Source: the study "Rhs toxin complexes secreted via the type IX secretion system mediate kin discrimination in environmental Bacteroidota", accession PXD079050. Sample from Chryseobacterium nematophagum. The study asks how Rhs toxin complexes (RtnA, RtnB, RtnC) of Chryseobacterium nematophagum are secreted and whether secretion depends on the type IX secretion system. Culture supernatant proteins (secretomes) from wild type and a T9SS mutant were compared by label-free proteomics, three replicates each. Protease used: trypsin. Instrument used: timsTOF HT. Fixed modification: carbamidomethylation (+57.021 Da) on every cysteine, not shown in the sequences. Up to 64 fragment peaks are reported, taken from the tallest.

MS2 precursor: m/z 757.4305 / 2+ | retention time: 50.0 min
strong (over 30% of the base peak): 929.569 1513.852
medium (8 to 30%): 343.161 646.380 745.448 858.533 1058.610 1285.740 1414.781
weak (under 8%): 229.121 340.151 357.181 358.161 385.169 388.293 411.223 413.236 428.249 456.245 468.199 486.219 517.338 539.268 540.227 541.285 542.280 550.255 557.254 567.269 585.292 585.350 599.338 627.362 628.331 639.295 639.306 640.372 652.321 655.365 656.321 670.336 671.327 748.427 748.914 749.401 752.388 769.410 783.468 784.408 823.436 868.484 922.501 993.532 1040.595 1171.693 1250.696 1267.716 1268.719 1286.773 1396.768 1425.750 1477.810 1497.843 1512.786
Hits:
1. VENLEALVEELKK - firm, 99%
Mods: none | Theoretical neutral mass: 1512.8399 Da | Precursor mass error: +4.3 ppm | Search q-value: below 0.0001 | Observed mass: 1512.846 Da | Order not shown by the fragments: L11-K13
Peak labels:
- 229.121: b2
- 340.151: internal-VEE-H2O
- 343.161: b3
- 357.181: internal-ENL
- 358.161: internal-VEE
- 388.293: y3
- 428.249: a4
- 456.245: b4
- 486.219: internal-ENLE
- 517.338: y4
- 585.292: b5
- 628.331: a6
- 639.295: b6-NH3
- 646.380: y5
- 656.321: b6
- 745.448: y6
- 748.427: p-H2O++
- 748.914: p-NH3++
- 752.388: b7-NH3
- 769.410: b7
- 858.533: y7
- 868.484: b8
- 929.569: y8
- 1040.595: y9-H2O
- 1058.610: y9
- 1171.693: y10
- 1267.716: y11-H2O
- 1268.719: y11-NH3
- 1285.740: y11
- 1396.768: y12-H2O
- 1414.781: y12
- 1513.852: p